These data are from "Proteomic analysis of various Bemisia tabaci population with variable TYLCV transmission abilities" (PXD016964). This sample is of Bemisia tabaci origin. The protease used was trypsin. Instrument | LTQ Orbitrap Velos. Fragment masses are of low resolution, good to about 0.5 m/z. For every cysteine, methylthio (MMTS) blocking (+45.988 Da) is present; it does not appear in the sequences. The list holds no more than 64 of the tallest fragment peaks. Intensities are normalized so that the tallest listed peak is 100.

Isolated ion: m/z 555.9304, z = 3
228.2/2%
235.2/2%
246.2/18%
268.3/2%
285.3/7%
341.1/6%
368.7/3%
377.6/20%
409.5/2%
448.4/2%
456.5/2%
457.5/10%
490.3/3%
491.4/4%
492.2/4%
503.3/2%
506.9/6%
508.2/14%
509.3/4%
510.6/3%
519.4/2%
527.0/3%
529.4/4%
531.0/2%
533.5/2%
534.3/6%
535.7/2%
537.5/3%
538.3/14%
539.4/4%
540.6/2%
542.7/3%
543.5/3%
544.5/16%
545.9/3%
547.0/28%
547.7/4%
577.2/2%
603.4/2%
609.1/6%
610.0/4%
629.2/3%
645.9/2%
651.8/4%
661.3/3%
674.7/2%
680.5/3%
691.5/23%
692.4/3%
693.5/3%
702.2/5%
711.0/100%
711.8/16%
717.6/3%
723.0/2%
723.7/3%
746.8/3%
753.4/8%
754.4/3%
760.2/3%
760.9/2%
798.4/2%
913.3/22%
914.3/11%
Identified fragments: 246.2 (y2 +VK), 519.4 (y5 +TGD), 753.4 (y7 +PH), 503.3 (y9++ +HD), 691.5 (y12++ +YNV), 285.3 (b2 +FH), 661.3 (b5 +YNV), 798.4 (b6 +H), 913.3 (b7 +D), 457.5 (b7++), 711.0 (b12++), 754.4 (y7 iso1), 914.3 (b7 iso1)
Best match: FHYNVHDPHTGDVK
Reliability: 0.99
Elemental formula: C75H104N22O22 | Calculated mass: 1664.7696 Da | Precursor error: -0.1 ppm | Intensity explained: 45% | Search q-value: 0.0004 | Source protein: Uncharacterized protein (BEMITA_LOCUS4221, A0A9P0G4H7) | Residues: 50-63 | Taxon: Bemisia tabaci